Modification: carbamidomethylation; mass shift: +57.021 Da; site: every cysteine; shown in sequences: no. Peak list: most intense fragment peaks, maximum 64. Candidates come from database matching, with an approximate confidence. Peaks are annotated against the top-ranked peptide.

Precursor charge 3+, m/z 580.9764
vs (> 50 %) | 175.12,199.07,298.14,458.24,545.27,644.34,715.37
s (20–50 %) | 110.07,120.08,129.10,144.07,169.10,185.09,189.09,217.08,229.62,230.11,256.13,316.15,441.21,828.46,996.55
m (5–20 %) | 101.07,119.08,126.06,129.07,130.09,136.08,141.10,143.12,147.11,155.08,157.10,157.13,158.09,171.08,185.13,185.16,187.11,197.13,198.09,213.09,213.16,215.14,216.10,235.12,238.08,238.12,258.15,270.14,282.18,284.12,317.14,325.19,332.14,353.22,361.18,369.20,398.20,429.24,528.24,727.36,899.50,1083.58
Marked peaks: {"545.27": "y5", "298.14": "b3-H2O", "644.34": "y6", "715.37": "y7", "458.24": "y4", "175.12": "y1", "199.07": "b2-H2O", "441.21": "y4-NH3", "189.09": "a2", "217.08": "b2", "169.10": "int PA", "996.55": "y10", "316.15": "b3", "229.62": "y4 2+", "828.46": "y8", "230.11": "int TQ", "256.13": "int SPA", "185.09": "int SP", "282.18": "int PAL", "101.07": "imm. Q", "141.10": "int PA-CO", "284.12": "int PGE", "899.50": "y9", "361.18": "y3", "1083.58": "y11", "353.22": "int PALA", "155.08": "int PG", "158.09": "y1-NH3", "185.16": "int VL-CO", "317.14": "int TQS", "157.13": "int AL-CO", "198.09": "int QS-H2O", "215.14": "int LT", "157.10": "int SP-CO", "528.24": "y5-NH3", "216.10": "int QS", "185.13": "int AL", "727.36": "b7-H2O", "187.11": "int VS", "213.16": "int VL", "238.12": "int SPA-H2O", "197.13": "int LT-H2O", "258.15": "int AVS", "429.24": "b4"}
What it could be:
1. DTVLTQSPALAVSPGER (confidence 0.99)
Modified residues: none
Elemental formula: C74H125N21O27
Calculated mass: 1739.9054 Da
Cleavages seen: 13 of 16
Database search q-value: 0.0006
Measured neutral mass: 1739.907 Da
Peptide ends: one end was not made by the enzyme

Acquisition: This one is from Rattus norvegicus. The digestion used trypsin.